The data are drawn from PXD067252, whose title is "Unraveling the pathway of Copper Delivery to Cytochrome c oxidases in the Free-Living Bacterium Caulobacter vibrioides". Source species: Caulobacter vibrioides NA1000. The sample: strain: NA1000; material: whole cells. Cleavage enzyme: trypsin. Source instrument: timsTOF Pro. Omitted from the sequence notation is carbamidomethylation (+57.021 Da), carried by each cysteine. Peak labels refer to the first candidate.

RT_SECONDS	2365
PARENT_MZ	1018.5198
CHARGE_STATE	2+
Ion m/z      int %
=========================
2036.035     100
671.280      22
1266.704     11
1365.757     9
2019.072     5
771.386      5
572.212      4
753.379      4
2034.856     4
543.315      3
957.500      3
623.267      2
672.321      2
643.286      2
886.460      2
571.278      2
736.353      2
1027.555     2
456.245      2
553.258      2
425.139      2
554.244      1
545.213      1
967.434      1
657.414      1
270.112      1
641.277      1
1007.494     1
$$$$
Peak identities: 657.41 y7 | 1365.76 y15 | 425.14 b4 | 572.21 b5 | 671.28 b6 | 967.43 b9 | 643.29 a6 | 2036.04 precursor
Assignment: DGHDFVPQAVANGAAGVLAAR
Reliability: 0.90
Also possible: none in contention
Modifications: none | Monoisotopic mass: 2035.0235 Da | Error: +0.7 ppm | Cleavages seen: 5 of 20 | Source protein: UDP-N-acetylmuramoyl-tripeptide--D-alanyl-D-alanine ligase (murF, A0A0H3C9K8) | Location: 49-69 | Protein's organism: Caulobacter vibrioides | Measured neutral mass: 2035.025 Da
Probable co-eluting peptide: QVEVDSLPIVAGQSAPDIAK (2+, m/z 1019.05): 456.25 b4 | 543.32 y5 | 571.28 b5 | 771.39 b7 | 886.46 y9 | 957.50 y10 | 1266.70 y13